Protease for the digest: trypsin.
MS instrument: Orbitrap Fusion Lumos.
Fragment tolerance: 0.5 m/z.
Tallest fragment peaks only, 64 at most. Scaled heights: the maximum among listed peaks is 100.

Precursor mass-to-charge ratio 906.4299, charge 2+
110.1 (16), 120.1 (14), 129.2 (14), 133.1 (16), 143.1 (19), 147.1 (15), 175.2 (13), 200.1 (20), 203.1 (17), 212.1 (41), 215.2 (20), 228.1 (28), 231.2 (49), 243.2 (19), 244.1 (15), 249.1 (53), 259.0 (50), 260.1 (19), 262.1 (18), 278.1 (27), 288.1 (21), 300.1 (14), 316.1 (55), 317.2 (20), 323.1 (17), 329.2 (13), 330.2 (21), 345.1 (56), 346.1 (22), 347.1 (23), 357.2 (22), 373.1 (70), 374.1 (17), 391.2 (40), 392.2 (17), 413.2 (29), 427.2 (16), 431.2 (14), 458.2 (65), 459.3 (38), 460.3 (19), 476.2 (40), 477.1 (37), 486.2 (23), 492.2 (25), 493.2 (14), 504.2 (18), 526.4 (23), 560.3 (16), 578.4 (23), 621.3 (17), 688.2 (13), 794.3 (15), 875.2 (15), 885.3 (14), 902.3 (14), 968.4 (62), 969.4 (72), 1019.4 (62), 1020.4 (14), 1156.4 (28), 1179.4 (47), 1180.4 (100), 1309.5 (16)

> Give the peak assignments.
y1 (147.1); y2 (278.1); y3 (391.2); y4 (492.2); y5 (621.3); y8 (968.4); y10 (1179.4); b5 (504.2); b2-H2O (259.0); b3-H2O (316.1); b5-H2O (486.2); a2 (249.1); a5 (476.2); b4-H2O or y3-H2O (373.1); imm F (120.1)

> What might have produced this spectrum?
EFGGIEPNPSYETLMK
Confidence: 98%

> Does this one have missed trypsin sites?
The peptide contains none.

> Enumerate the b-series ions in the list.
b5.